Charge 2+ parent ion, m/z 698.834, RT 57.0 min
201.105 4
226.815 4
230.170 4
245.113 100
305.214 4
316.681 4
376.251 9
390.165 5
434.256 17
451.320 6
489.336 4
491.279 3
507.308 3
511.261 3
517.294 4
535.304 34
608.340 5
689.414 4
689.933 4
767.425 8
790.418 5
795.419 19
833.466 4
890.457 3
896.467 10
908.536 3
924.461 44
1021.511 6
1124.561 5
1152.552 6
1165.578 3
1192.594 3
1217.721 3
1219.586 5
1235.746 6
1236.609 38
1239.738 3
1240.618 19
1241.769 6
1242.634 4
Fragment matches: 245.113 (y2 +PE), 434.256 (b1 +[TMTpro]-E), 535.304 (b2 +T), 795.419 (b4 +PY), 924.461 (b5 +E), 1021.511 (b6 +P), 1152.552 (b7 +M), 517.294 (b2-18), 507.308 (a2), 767.425 (a4), 896.467 (a5), 1124.561 (a7), 390.165 (int PYE), 305.214 (whole tag)
Assignment: [TMTpro]-ETPYEPMPE
Confidence: very strong
Calculated monoisotopic mass: 1395.6553 Da
Explained intensity: 63%
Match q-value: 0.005
Neutral mass: 1395.653 Da
Cleavage: one end was not made by the enzyme
Stretches of unproven order: P3-Y4, P8-E9

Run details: The digesting enzyme was trypsin. MS/MS acquired on Orbitrap Fusion Lumos.